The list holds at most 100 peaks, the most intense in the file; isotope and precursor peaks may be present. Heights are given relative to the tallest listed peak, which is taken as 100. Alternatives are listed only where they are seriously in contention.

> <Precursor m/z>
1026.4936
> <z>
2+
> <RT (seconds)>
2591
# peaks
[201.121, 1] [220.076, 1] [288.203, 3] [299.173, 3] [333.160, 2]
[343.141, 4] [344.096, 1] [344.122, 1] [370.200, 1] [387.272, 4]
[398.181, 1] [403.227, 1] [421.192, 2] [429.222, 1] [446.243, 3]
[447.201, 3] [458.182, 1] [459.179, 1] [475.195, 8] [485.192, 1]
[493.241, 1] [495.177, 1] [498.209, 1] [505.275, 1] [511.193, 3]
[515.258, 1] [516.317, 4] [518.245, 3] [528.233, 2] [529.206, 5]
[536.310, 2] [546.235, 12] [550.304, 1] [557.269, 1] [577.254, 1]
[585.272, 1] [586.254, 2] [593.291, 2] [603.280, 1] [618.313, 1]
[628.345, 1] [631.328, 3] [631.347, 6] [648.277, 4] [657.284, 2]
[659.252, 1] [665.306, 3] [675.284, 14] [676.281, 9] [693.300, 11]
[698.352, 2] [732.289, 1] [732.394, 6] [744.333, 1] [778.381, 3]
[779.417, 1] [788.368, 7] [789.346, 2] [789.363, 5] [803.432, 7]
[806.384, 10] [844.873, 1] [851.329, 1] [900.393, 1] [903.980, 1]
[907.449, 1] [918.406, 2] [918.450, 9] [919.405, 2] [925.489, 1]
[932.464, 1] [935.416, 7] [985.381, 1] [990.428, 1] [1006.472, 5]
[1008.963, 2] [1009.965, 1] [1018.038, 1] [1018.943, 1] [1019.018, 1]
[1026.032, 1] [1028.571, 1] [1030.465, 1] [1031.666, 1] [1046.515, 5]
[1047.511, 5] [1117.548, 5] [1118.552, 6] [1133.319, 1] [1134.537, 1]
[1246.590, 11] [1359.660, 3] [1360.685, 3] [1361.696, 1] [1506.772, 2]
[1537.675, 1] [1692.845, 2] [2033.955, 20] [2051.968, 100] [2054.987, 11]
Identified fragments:
- a2, 220.08
- y2, 288.20
- internal LNA, 299.17
- a3, 333.16
- b3-H2O, 343.14
- y3, 387.27
- internal LNAF, 446.24
- a4, 447.20
- b4, 475.20
- y4, 516.32
- b5-H2O, 528.23
- b5-NH3, 529.21
- b5, 546.24
- y5, 631.35
- a6, 665.31
- b6-H2O, 675.28
- b6, 693.30
- y6, 732.39
- b7-H2O, 788.37
- b7-NH3, 789.35
- y7, 803.43
- b7, 806.38
- b8-NH3, 918.41
- y8, 918.45
- b8-NH3 isotope, 919.41
- b8, 935.42
- b9, 1006.47
- y9, 1046.52
- y9 isotope, 1047.51
- y10, 1117.55
- y10 isotope, 1118.55
- b10, 1134.54
- y11, 1246.59
- y12, 1359.66
- y13, 1506.77
- parent, 2051.97
Plausible peptides: {"C(cam)SLNAFLEAQDATDEVLR": "99%"}
Modified residues: carbamidomethylation on C1; Molecular formula: C86H138N24O32S; Bonds covered: 13 of 17; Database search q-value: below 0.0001; Protein match: DNA recombination protein RmuC homolog (CCNA_00272, A0A0H3C465); Species: Caulobacter vibrioides; Precursor neutral mass: 2050.973 Da

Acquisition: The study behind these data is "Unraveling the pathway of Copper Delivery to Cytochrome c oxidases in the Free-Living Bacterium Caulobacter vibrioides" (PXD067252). The sample derives from Caulobacter vibrioides NA1000. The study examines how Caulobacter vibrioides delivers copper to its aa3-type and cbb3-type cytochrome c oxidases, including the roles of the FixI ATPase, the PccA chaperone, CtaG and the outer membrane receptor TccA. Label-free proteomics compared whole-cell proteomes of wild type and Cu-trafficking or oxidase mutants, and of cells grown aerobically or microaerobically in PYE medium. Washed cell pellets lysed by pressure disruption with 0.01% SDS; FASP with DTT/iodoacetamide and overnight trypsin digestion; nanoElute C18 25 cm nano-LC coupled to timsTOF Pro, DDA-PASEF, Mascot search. Experimental condition: strain: NA1000; material: whole cells. The digest was prepared with trypsin. Recorded on timsTOF Pro.